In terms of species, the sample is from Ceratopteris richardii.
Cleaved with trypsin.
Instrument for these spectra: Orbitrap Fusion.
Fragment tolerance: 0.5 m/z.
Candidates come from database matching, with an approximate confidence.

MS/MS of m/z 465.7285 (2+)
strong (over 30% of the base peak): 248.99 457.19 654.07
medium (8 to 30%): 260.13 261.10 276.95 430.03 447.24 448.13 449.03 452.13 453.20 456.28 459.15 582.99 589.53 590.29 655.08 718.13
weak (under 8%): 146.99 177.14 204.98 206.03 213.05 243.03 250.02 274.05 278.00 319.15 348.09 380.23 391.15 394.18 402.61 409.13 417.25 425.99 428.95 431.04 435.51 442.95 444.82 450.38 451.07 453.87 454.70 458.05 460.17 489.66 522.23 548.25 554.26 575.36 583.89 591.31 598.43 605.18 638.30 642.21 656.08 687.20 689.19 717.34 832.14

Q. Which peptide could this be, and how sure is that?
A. YIAMYNR, fairly confident, 90%

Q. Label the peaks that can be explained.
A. y5 at 654.07, a2 at 248.99, b2 at 276.95, y5 13C at 655.08, y3 at 452.13, y4 at 582.99, b3 at 348.09, b5 at 642.21

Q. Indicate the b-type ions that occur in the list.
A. b2, b3 and b5.

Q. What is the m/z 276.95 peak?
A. The peak at m/z 276.95 is assigned to b2, which represents the first 2 residues (YI), charge 1+.

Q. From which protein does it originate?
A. Acetyl-coenzyme A synthetase (KP509_20G073600, A0A8T2SH27), residues 112 to 118.